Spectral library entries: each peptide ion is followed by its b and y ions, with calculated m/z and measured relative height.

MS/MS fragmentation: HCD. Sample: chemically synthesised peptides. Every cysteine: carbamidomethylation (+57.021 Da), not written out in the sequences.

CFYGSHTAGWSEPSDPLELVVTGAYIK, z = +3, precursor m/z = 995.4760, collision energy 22
423.260 6 y3
551.319 22 y5
584.237 6 b10 2+
627.753 6 b11 2+
651.887 39 y12 2+
652.366 33 y6
692.275 22 b12 2+
751.435 33 y7
801.443 100 y15 2+
841.831 28 b15 2+
850.503 28 y8
865.964 6 y16 2+
909.480 6 y17 2+
924.367 6 b8
946.899 11 b17 2+
963.587 28 y9
1011.420 22 b18 2+
1067.962 28 b19 2+
1092.630 22 y10
1117.497 22 b20 2+
1167.031 6 b21 2+
1167.468 17 b10
1205.714 6 y11
1254.500 6 b11
1257.629 6 y24 2+
1302.767 33 y12
1383.542 56 b12
1601.879 22 y15
1682.654 11 b15

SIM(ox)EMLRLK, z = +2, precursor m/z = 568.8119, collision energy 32
147.113 23 y1
201.123 50 b2
260.197 10 y2
348.159 15 b3
416.298 18 y3
439.217 5 b7 2+
468.754 100 y7 2+
477.201 8 b4
495.759 2 b8 2+
525.296 15 y8 2+
529.382 30 y4
660.423 43 y5
789.465 75 y6
877.427 9 b7
936.501 84 y7
990.511 4 b8

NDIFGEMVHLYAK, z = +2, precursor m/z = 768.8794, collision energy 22
147.113 9 y1
218.150 14 y2
230.077 42 b2
343.161 88 b3
381.213 19 y3
490.230 19 b4
494.297 11 y4
547.251 4 b5
597.802 15 y10 2+
631.356 23 y5
654.344 55 y11 2+
676.294 9 b6
711.858 8 y12 2+
730.425 12 y6
807.334 5 b7
861.465 20 y7
906.403 10 b8
990.508 12 y8
1043.462 11 b9
1047.529 71 y9
1156.546 12 b10
1194.598 100 y10
1307.682 8 y11
1319.609 11 b11
1390.646 8 b12

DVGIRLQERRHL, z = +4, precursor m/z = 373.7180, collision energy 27
132.102 1 y1
215.103 2 b2
291.185 1 y4 2+
369.888 1 y8 3+
407.583 2 y9 3+
426.590 100 y10 3+
459.613 6 y11 3+

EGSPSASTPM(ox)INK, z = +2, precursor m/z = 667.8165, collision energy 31
147.113 11 y1
187.071 6 b2
261.156 12 y2
274.103 7 b3
374.240 6 y3
531.268 100 y10 2+
574.784 11 y11 2+
618.328 40 y5
719.376 18 y6
806.408 40 y7
877.445 27 y8
964.477 28 y9
1061.530 24 y10

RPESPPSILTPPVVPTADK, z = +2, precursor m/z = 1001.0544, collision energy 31
147.113 6 y1
254.161 3 b2
262.140 9 y2
333.177 12 y3
383.204 4 b3
434.225 4 y4
470.236 6 b4
489.274 3 b9 2+
531.277 100 y5
539.798 4 b10 2+
630.346 16 y6
636.851 3 b12 2+
686.385 3 b13 2+
735.919 3 b14 2+
751.373 3 b7
826.467 1 y8
864.457 6 b8
923.520 29 y9
977.541 10 b9
1024.567 3 y10
1078.589 48 b10
1371.763 13 b13
1470.832 49 b14
1854.996 1 b18

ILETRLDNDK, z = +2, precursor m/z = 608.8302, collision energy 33
147.113 39 y1
227.175 43 b2
262.140 18 y2
356.218 4 b3
376.183 30 y3
431.225 20 y7 2+
491.210 7 y4
495.746 18 y8 2+
535.777 1 b9 2+
552.288 79 y9 2+
604.294 7 y5
613.367 10 b5
726.451 4 b6
760.395 6 y6
841.478 41 b7
861.442 30 y7
955.521 16 b8
990.485 100 y8
1070.548 44 b9
1103.569 44 y9

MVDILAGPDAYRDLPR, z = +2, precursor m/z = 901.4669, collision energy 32
175.119 29 y1
231.116 11 b2
272.172 22 y2
346.143 53 b3
385.256 96 y3
459.227 23 b4
500.283 4 y4
551.786 3 y9 2+
572.311 3 b5
580.296 9 y10 2+
615.815 7 y11 2+
672.357 5 y12 2+
728.899 100 y13 2+
786.412 10 y14 2+
890.484 19 y7
1159.585 4 y10
1230.623 8 y11
1343.707 4 y12
1417.678 35 b13

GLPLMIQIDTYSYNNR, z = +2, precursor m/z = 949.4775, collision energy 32
175.119 35 y1
268.166 73 b3
381.250 30 b4
403.205 15 y3
512.290 50 b5
566.268 17 y4
625.374 16 b6
653.300 41 y5
816.363 23 y6
917.411 86 y7
1032.438 100 y8
1145.522 64 y9
1273.581 94 y10
1386.665 45 y11
1517.705 22 y12

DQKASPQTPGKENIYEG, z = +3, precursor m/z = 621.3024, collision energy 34
205.082 20 y2
244.093 55 b2
314.158 11 b6 2+
368.145 23 y3
372.188 16 b3
378.188 14 b7 2+
428.712 18 b8 2+
443.225 52 b4
503.746 18 y9 2+
530.257 100 b5
627.310 11 b6
634.318 7 b12 2+
691.339 48 b13 2+
747.881 11 b14 2+
755.368 41 b7
856.416 32 b8
909.431 7 y8
1006.484 41 y9

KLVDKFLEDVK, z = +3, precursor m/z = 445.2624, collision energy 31
147.113 57 y1
242.186 7 b2
246.181 100 y2
302.171 3 y5 2+
341.255 5 b3
361.208 9 y3
366.226 3 b6 2+
422.768 4 b7 2+
439.753 7 y7 2+
456.282 13 b4
490.251 25 y4
497.266 12 y8 2+
544.803 23 b9 2+
546.800 17 y9 2+
584.377 11 b5
594.337 3 b10 2+
603.335 68 y5
731.445 3 b6
750.403 20 y6
878.498 5 y7
993.525 9 y8

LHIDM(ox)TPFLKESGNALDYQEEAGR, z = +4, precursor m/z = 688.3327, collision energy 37
175.119 23 y1
232.140 14 y2
240.134 5 b4 2+
251.150 81 b2
303.178 37 y3
364.234 33 b3
432.220 49 y4
479.261 16 b4
561.263 86 y5
626.297 14 b5
689.321 58 y6
727.344 35 b6
800.395 19 b14 2+
835.914 5 b15 2+
852.385 58 y7
949.969 5 b17 2+
967.412 100 y8
971.466 28 b8
1080.496 5 y9
1084.550 28 b9

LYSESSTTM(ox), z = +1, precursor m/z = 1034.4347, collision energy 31
166.053 63 y1
267.101 100 y2
277.155 34 b2
364.187 23 b3
368.149 29 y3
455.181 20 y4
493.229 10 b4
542.213 26 y5
580.261 9 b5
667.293 4 b6
758.287 7 y7